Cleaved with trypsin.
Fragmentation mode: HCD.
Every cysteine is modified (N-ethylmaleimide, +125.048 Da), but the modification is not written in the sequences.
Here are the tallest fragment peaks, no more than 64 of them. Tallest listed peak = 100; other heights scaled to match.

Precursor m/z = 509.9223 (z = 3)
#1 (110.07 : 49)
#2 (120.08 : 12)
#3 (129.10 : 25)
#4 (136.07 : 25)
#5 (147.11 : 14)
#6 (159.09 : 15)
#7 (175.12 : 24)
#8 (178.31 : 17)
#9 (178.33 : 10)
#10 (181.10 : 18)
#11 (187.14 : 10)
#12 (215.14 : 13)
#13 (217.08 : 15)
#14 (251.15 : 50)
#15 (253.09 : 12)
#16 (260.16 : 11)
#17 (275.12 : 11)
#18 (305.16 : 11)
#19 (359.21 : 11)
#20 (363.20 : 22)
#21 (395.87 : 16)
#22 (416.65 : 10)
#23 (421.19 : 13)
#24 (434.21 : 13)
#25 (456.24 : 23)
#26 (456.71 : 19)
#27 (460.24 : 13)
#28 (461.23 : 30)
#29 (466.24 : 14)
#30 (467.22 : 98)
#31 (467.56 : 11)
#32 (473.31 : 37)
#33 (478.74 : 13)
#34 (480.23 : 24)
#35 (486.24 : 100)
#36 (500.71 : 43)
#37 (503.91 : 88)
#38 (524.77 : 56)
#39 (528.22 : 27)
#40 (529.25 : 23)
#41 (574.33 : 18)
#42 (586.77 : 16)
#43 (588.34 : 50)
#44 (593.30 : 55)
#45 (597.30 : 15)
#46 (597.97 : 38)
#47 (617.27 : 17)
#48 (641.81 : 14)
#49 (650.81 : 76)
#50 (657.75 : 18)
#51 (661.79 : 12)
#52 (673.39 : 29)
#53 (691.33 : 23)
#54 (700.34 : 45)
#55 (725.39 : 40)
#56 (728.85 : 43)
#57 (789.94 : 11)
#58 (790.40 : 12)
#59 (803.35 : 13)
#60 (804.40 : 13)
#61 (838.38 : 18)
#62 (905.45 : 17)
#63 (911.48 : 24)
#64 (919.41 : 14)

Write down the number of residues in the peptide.
It has 13 residues.

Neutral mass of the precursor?
First m/z − 1.00728, then × 3: 1526.745 Da.

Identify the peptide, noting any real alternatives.
AGVDHHWHDGIRK
Reliability: 99%
Next best: -

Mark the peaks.
147.11 is y1 | 473.31 is y4 | 588.34 is y5 | 725.39 is y6 | 363.20 is y6^2 | 911.48 is y7 | 456.24 is y7^2 | 524.77 is y8^2 | 593.30 is y9^2 | 650.81 is y10^2 | 434.21 is y10^3 | 700.34 is y11^2 | 728.85 is y12^2 | 486.24 is y12^3 | 617.27 is b6 | 803.35 is b7 | 528.22 is b9^2 | 691.33 is b12^2 | 129.10 is y1-H2O | 641.81 is y10-H2O^2 | 503.91 is precursor-H2O^3 | 253.09 is internal DH | 275.12 is internal HH | 110.07 is imm H | 159.09 is imm W